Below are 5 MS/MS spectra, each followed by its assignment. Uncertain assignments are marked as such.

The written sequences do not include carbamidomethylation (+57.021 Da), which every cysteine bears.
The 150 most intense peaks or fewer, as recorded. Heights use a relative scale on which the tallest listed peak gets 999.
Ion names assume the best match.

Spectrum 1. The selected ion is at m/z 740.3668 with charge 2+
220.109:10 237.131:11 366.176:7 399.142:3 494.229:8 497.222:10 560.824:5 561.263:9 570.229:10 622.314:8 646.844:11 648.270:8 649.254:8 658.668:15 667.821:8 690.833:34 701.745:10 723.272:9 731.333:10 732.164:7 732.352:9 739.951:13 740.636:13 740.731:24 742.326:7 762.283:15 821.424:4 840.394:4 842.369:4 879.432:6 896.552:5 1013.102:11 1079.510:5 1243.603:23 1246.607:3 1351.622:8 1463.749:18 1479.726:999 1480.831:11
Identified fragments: [(1243.603, "y9"), (622.314, "y9++"), (690.833, "y10++ +H"), (237.131, "b2 +VH"), (366.176, "b3 +E"), (497.222, "b4 +M"), (840.394, "b6 +EK[hydroxyisobutyryl]"), (1479.726, "prec")]
Candidates:
1) VHEMEK[hydroxyisobutyryl]EHLNK	25%
2) VHEMEKEHLNK[hydroxyisobutyryl]	10%
3) anything else	65%
These differ only in where the modification sits.

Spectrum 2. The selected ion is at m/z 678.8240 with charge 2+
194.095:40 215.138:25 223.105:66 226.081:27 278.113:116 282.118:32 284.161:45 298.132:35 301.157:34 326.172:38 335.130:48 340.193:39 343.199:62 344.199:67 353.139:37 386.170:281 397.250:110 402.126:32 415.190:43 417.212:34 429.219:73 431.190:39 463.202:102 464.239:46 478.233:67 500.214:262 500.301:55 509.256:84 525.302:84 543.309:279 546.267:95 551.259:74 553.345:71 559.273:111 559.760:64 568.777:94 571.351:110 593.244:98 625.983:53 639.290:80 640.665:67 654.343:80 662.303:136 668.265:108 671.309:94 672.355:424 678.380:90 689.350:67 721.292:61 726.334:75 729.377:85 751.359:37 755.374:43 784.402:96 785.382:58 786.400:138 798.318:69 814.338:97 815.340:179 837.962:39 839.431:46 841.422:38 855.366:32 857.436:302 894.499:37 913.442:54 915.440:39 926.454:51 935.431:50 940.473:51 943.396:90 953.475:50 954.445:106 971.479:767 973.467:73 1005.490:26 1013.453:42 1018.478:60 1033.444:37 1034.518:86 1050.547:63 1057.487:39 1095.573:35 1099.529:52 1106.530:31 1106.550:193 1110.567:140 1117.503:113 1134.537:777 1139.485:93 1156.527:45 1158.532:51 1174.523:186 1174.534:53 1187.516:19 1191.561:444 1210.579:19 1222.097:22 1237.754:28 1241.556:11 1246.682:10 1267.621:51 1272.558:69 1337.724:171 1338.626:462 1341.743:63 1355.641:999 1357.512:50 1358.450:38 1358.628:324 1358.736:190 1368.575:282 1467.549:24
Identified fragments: [(223.105, "y2 +GF"), (386.170, "y3 +Y"), (500.214, "y4 +N"), (814.338, "y7 +EGQ"), (1156.527, "y9 +K[hydroxyisobutyryl]Q"), (543.309, "b4"), (672.355, "b5 +E"), (729.377, "b6 +G"), (857.436, "b7 +Q"), (429.219, "b7++"), (971.479, "b8 +N"), (1134.537, "b9 +Y"), (1191.561, "b10 +G"), (668.265, "y6-NH3"), (1139.485, "y9-NH3"), (525.302, "b4-H2O"), (654.343, "b5-H2O"), (839.431, "b7-H2O"), (953.475, "b8-H2O"), (954.445, "b8-NH3"), (1117.503, "b9-NH3"), (1174.534, "b10-NH3"), (1106.550, "a9"), (559.273, "int. SK[hydroxyisobutyryl]QE")]
Candidates:
1) LSK[hydroxyisobutyryl]QEGQNYGF	90%
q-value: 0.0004

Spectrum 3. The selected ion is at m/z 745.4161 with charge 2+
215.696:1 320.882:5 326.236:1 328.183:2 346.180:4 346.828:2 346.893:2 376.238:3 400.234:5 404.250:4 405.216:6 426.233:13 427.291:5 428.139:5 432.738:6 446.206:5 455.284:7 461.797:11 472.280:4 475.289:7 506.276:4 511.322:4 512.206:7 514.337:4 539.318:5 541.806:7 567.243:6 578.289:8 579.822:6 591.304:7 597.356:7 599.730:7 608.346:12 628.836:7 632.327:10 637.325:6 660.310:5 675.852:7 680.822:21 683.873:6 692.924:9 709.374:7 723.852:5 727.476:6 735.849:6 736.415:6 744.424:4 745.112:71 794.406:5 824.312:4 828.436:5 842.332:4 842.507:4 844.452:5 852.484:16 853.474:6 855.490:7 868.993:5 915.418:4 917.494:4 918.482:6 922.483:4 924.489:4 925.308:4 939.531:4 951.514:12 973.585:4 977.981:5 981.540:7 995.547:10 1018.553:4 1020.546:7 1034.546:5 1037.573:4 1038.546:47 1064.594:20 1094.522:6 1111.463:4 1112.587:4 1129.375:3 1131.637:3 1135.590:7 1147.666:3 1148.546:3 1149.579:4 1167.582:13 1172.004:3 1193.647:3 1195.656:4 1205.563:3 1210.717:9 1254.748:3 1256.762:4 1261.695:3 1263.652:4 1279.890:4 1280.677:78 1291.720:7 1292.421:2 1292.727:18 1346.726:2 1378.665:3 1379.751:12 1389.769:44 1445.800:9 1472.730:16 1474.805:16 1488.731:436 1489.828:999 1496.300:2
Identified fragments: [(404.250, "y4"), (608.346, "y6 +FG"), (951.514, "y8 +K[hydroxyisobutyryl]E"), (1064.594, "y9 +I"), (1291.720, "y11 +VQ"), (426.233, "b4"), (539.318, "b5 +I"), (628.836, "b11++"), (591.304, "y6-NH3"), (432.738, "b7-H2O++"), (506.276, "b8-H2O++"), (511.322, "a5"), (736.415, "prec-H2O++"), (1489.828, "prec")]
Candidates:
1) TPVQIK[hydroxyisobutyryl]EFGAVSK	25%
2) TPVQIKEFGAVSK[hydroxyisobutyryl]	15%
3) anything else	60%
These differ only in where the modification sits.

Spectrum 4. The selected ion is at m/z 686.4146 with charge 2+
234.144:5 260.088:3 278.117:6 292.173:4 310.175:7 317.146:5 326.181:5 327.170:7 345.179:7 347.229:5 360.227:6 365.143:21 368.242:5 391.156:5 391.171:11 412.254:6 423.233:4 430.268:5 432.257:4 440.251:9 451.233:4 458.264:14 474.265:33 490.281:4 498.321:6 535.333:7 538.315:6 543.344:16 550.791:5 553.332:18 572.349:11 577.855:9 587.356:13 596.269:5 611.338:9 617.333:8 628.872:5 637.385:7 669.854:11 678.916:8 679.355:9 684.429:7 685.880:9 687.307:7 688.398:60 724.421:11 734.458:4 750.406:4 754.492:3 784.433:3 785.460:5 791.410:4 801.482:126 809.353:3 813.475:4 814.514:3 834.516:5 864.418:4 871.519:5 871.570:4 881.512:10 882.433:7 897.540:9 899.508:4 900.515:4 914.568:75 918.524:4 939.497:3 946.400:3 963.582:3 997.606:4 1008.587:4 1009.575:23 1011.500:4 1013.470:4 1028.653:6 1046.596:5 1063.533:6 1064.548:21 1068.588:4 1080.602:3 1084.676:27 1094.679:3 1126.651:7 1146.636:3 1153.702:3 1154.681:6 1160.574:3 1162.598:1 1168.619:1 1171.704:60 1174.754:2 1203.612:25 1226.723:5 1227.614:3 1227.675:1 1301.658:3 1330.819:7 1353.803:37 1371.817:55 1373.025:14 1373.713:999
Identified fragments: [(360.227, "y3 +NVK"), (474.265, "y4 +N"), (688.398, "y5 +K[hydroxyisobutyryl]"), (801.482, "y6 +L"), (914.568, "y7 +I"), (1084.676, "y9 +GL"), (1171.704, "y10 +S"), (345.179, "b4"), (458.264, "b5 +L"), (684.429, "b7 +IL"), (1126.651, "b10 +K[hydroxyisobutyryl]NN"), (897.540, "y7-NH3"), (1153.702, "y10-H2O"), (1154.681, "y10-NH3"), (327.170, "b4-H2O"), (440.251, "b5-H2O"), (553.332, "b6-H2O"), (430.268, "a5"), (1371.817, "prec")]
Candidates:
1) SLSGLILK[hydroxyisobutyryl]NNVK	90%
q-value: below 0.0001

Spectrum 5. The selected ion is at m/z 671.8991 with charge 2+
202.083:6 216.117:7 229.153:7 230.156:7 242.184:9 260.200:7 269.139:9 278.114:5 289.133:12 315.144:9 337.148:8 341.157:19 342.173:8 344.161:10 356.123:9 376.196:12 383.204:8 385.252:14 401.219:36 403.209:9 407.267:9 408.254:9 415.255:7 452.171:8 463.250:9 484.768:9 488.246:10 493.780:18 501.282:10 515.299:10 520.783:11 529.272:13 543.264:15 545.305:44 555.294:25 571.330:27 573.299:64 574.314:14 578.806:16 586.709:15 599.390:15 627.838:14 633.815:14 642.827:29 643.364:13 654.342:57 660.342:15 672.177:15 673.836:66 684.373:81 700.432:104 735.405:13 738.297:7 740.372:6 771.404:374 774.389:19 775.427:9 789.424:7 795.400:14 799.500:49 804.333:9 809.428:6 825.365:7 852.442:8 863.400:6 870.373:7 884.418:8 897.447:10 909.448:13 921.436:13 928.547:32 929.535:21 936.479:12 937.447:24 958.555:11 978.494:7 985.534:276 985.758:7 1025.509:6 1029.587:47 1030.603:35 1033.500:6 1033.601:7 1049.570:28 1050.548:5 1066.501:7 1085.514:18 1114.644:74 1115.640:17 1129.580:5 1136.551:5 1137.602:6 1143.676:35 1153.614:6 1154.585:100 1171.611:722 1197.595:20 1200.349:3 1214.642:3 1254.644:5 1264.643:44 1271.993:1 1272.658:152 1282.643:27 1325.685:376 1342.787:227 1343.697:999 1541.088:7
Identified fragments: [(229.153, "y2 +PL"), (385.252, "y3 +R"), (599.390, "y4 +K[hydroxyisobutyryl]"), (700.432, "y5 +T"), (799.500, "y6 +V"), (928.547, "y7 +E"), (1029.587, "y8 +T"), (515.299, "y8++"), (415.255, "b4"), (643.364, "b6 +EV"), (958.555, "b8 +TK[hydroxyisobutyryl]"), (1114.644, "b9 +R"), (1342.787, "prec"), (1115.640, "b9 isotope")]
Candidates:
1) LSITEVTK[hydroxyisobutyryl]RPL	40%
2) anything else	60%

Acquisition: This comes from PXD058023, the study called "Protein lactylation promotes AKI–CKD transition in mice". The sample was prepared from Mus musculus. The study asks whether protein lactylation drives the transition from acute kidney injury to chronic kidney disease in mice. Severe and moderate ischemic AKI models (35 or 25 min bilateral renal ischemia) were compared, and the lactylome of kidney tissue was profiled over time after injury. Proteolysis: trypsin. The measurements were made on timsTOF Pro. Fragment peaks have been charge-reduced to 1+ wherever their charge could be determined.